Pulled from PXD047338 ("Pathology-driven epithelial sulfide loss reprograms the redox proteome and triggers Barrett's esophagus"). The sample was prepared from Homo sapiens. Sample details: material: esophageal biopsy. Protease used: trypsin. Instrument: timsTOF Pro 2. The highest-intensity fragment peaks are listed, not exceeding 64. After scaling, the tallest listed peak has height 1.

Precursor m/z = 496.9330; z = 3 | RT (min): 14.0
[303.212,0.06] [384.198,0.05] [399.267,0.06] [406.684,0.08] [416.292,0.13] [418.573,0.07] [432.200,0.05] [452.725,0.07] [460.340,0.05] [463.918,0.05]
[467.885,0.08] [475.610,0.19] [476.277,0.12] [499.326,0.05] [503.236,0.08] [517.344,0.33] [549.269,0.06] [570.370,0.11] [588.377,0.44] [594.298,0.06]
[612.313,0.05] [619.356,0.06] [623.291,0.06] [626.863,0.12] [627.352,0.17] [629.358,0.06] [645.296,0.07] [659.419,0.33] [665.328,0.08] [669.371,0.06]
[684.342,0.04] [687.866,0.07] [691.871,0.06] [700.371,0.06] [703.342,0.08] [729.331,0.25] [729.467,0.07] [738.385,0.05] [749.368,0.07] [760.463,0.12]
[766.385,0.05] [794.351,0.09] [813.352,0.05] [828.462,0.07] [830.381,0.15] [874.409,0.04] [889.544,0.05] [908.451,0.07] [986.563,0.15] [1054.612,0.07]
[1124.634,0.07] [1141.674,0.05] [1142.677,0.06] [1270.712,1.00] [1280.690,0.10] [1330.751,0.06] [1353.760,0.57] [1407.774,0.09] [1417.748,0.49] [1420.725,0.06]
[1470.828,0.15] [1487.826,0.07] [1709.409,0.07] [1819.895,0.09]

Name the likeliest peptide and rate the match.
* AM[Oxidation]QRPETAATLKR: 99%

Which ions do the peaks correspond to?
y(2) 303.212, y(3)-NH3 399.267, b(7)-H2O 2+ 406.684, y(3) 416.292, int. M[Oxidation]QR 432.200, y(4)-H2O 499.326, b(4) 503.236, y(4) 517.344, y(5)-H2O 570.370, y(5) 588.377, y(11)-H2O 2+ 626.863, y(11)-NH3 2+ 627.352, y(6) 659.419, b(6)-CH4SO 665.328, y(12)-H2O 2+ 700.371, b(6) 729.331, y(7) 760.463, b(7)-CH4SO 766.385, b(7)-NH3 813.352, b(7) 830.381, b(9)-CH4SO 908.451, y(9) 986.563, y(10)-H2O 1124.634, y(10) 1142.677, y(11) 1270.712, y(12)-CH4SO 1353.760, y(12) 1417.748

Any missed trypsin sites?
1 missed, following K12.

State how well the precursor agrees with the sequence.
Theoretical m/z = 496.9366, thus error = -7.2 ppm.

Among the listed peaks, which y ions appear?
y2, y3, y4, y5, y6, y7, y9, y10, y11 and y12.

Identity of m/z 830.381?
What appears at m/z 830.381 is b(7), namely the first 7 residues (AMQRPET), charge 1+.